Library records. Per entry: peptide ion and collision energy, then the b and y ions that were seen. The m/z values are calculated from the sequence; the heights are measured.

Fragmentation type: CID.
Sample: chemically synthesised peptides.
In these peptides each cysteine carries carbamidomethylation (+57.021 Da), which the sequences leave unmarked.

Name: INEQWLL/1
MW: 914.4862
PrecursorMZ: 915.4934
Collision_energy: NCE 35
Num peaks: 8
357.177 1 b(3)
431.265 1 y(3)
485.235 6 b(4)
559.324 2 y(4)
671.315 52 b(5)
688.366 3 y(5)
784.399 100 b(6)
802.409 1 y(6)

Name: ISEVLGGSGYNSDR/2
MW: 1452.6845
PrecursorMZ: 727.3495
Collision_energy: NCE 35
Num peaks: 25
330.166 4 b(3)
377.178 3 y(3)
429.234 20 b(4)
491.221 8 y(4)
513.236 2 y(10)++
542.318 17 b(5)
562.770 2 y(11)++
599.340 8 b(6)
627.291 6 y(12)++
654.284 7 y(5)
656.361 5 b(7)
670.807 4 y(13)++
711.306 22 y(6)
743.393 3 b(8)
798.338 15 y(7)
800.415 2 b(9)
855.359 30 y(8)
912.381 100 y(9)
963.478 4 b(10)
1025.465 37 y(10)
1077.521 2 b(11)
1124.533 7 y(11)
1164.553 1 b(12)
1253.576 1 y(12)
1279.580 2 b(13)

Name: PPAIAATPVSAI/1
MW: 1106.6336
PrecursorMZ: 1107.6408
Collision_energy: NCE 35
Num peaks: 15
379.234 22 b(4)
450.271 25 b(5)
486.292 19 y(5)
521.308 20 b(6)
587.340 9 y(6)
622.356 100 b(7)
658.377 2 y(7)
719.409 4 b(8)
729.414 2 y(8)
818.477 38 b(9)
842.498 5 y(9)
905.509 26 b(10)
913.535 3 y(10)
976.546 54 b(11)
1010.588 8 y(11)

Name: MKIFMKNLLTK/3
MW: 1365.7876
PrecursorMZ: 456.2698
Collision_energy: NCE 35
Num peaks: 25
147.113 2 y(1)
248.160 3 y(2)
260.143 9 b(2)
260.651 6 b(4)++
294.689 1 y(5)++
326.171 1 b(5)++
358.737 2 y(6)++
361.245 5 y(3)
373.227 4 b(3)
390.219 3 b(6)++
424.257 6 y(7)++
447.240 9 b(7)++
474.329 5 y(4)
497.791 17 y(8)++
503.782 2 b(8)++
520.295 3 b(4)
554.333 100 y(9)++
560.324 3 b(9)++
588.372 14 y(5)
610.848 8 b(10)++
618.381 67 y(10)++
651.336 7 b(5)
716.466 4 y(6)
779.431 2 b(6)
847.507 5 y(7)

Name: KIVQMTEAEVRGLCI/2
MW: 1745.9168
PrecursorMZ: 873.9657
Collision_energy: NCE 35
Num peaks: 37
292.133 9 y(2)
341.255 10 b(3)
405.217 1 y(3)
423.729 6 y(7)++
451.244 2 b(8)++
462.238 3 y(4)
469.313 4 b(4)
515.766 1 b(9)++
523.769 2 y(9)++
565.300 5 b(10)++
574.292 2 y(10)++
600.354 14 b(5)
618.339 39 y(5)
639.813 3 y(11)++
643.350 15 b(11)++
671.861 10 b(12)++
701.401 9 b(6)
703.842 3 y(12)++
717.408 65 y(6)
728.403 39 b(13)++
753.376 6 y(13)++
808.418 79 b(14)++
830.444 35 b(7)
846.450 42 y(7)
901.481 12 b(8)
917.487 63 y(8)
1030.524 33 b(9)
1046.530 47 y(9)
1129.592 25 b(10)
1147.578 100 y(10)
1278.618 70 y(11)
1285.693 12 b(11)
1342.715 3 b(12)
1406.677 43 y(12)
1455.799 22 b(13)
1505.745 48 y(13)
1618.829 11 y(14)

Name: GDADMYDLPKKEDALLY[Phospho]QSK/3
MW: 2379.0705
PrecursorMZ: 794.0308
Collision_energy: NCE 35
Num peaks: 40
234.145 1 y(2)
244.093 1 b(3)
359.120 10 b(4)
362.203 3 y(3)
416.204 3 y(6)++
451.723 2 y(7)++
490.160 12 b(5)
553.745 2 b(10)++
573.758 6 y(9)++
605.233 29 y(4)
617.792 4 b(11)++
637.805 17 y(10)++
653.224 19 b(6)
682.314 12 b(12)++
701.853 17 y(11)++
718.317 34 y(5)
739.827 35 b(13)++
750.379 88 y(12)++
768.250 62 b(7)
775.346 25 b(14)++
806.921 58 y(13)++
831.401 33 y(6)
864.434 63 y(14)++
881.335 20 b(8)
888.430 14 b(16)++
902.438 34 y(7)
945.966 100 y(15)++
978.387 3 b(9)
1009.944 4 b(17)++
1011.486 57 y(16)++
1017.465 14 y(8)
1069.000 38 y(17)++
1073.974 2 b(18)++
1104.518 26 y(18)++
1106.482 4 b(10)
1117.490 15 b(19)++
1146.508 5 y(9)
1162.032 1 y(19)++
1234.577 2 b(11)
1274.603 6 y(10)

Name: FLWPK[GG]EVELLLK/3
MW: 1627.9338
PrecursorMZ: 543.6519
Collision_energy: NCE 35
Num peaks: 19
260.197 2 y(2)
261.160 18 b(2)
357.742 3 y(6)++
373.281 2 y(3)
393.719 4 b(5)++
447.239 17 b(3)
458.240 5 b(6)++
486.365 5 y(4)
507.774 2 b(7)++
591.858 65 y(9)++
615.408 12 y(5)
628.837 1 b(9)++
685.379 100 b(10)++
714.476 8 y(6)
741.440 3 y(11)++
741.921 6 b(11)++
786.430 1 b(5)
843.519 6 y(7)
915.472 1 b(6)

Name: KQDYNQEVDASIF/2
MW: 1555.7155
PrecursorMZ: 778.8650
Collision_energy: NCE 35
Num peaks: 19
279.170 14 y(2)
366.202 7 y(3)
372.188 7 b(3)
437.239 3 y(4)
535.251 14 b(4)
552.266 14 y(5)
560.749 10 b(9)++
596.267 24 b(10)++
639.784 59 b(11)++
649.294 7 b(5)
651.335 34 y(6)
696.326 100 b(12)++
906.395 24 b(7)
908.436 3 y(8)
1005.464 76 b(8)
1022.479 7 y(9)
1120.491 17 b(9)
1191.528 45 b(10)
1278.560 52 b(11)

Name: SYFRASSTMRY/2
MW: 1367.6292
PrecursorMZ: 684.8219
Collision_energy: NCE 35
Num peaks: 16
251.103 6 b(2)
469.223 6 y(3)
486.240 3 y(8)++
554.272 14 b(4)
559.774 6 y(9)++
570.270 6 y(4)
594.285 54 b(10)++
625.309 6 b(5)
641.306 3 y(10)++
657.302 100 y(5)
712.341 6 b(6)
744.334 17 y(6)
799.373 6 b(7)
815.372 31 y(7)
900.421 11 b(8)
1031.462 14 b(9)

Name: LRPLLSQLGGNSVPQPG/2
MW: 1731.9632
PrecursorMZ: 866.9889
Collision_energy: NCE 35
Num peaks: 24
270.192 2 b(2)
398.203 28 y(4)
480.329 1 b(4)
497.272 2 y(5)
593.413 6 b(5)
618.857 1 b(12)++
668.391 9 b(13)++
680.445 2 b(6)
716.917 2 b(14)++
780.946 34 b(15)++
808.504 7 b(7)
812.390 2 y(9)
829.473 1 b(16)++
921.588 7 b(8)
925.474 2 y(10)
978.609 2 b(9)
1035.631 2 b(10)
1053.532 1 y(11)
1140.564 2 y(12)
1149.674 3 b(11)
1236.706 2 b(12)
1335.774 100 b(13)
1463.785 5 y(15)
1560.886 8 b(15)